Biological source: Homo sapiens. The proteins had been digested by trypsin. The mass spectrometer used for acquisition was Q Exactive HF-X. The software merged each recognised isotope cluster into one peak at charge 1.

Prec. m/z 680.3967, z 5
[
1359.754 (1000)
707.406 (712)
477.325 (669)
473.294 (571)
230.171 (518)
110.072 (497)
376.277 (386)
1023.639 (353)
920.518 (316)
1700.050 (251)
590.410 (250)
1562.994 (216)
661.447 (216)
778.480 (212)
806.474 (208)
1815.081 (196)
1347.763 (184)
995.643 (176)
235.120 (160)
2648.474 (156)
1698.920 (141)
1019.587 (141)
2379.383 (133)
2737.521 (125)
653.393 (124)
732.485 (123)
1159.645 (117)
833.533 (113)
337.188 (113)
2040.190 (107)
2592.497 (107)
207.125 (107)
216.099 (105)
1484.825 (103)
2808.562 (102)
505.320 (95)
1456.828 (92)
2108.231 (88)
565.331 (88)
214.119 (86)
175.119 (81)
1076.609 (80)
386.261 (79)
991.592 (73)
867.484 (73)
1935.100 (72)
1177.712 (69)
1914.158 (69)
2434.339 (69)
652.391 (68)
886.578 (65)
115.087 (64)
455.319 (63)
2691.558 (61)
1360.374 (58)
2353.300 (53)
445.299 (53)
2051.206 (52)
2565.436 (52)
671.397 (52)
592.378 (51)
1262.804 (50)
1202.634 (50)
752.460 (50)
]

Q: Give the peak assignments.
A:
| m/z | ion |
|---|---|
| 376.277 | y1 |
| 477.325 | y2 |
| 590.410 | y3 |
| 661.447 | y4 |
| 732.485 | y5 |
| 833.533 | y6 |
| 1562.994 | y11 |
| 1700.050 | y12 |
| 1815.081 | y13 |
| 1914.158 | y14 |
| 2051.206 | y15 |
| 2108.231 | y16 |
| 2379.383 | y19 |
| 2592.497 | y21 |
| 2691.558 | y22 |
| 473.294 | b2 |
| 707.406 | b4 |
| 806.474 | b5 |
| 920.518 | b6 |
| 1019.587 | b7 |
| 1076.609 | b8 |
| 1347.763 | b11 |
| 1484.825 | b12 |
| 1698.920 | b14 |
| 2565.436 | b20 |
| 2737.521 | b22 |
| 2808.562 | b23 |
| 1159.645 | b9-H2O |
| 2434.339 | b19-H2O |
| 2648.474 | b21-H2O |
| 445.299 | a2 |
| 778.480 | a5 |
| 991.592 | a7 |
| 1456.828 | a12 |
| 207.125 | internal-PH-CO |
| 214.119 | internal-VN |
| 235.120 | internal-PH |
| 455.319 | internal-K[+229.1629]P |
| 592.378 | internal-K[+229.1629]PH |
| 653.393 | internal-HGK[+229.1629]T |
| 110.072 | imm. H |
| 230.171 | cleaved tag |

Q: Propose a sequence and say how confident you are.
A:
#1 DK[+229.1629]PHVNVGTIGHVDHGK[+229.1629]TTLTAAITK[+229.1629] (0.99)

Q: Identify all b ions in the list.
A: b2, b4, b5, b6, b7, b8, b11, b12, b14, b20, b22 and b23.

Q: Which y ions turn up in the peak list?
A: y1, y2, y3, y4, y5, y6, y11, y12, y13, y14, y15, y16, y19, y21 and y22.

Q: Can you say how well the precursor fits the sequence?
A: Compared with the calculated m/z (680.3963), the error amounts to +0.6 ppm.

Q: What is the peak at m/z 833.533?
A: For m/z 833.533, the assignment is y6: the last 6 residues (TAAITK), charge 1+.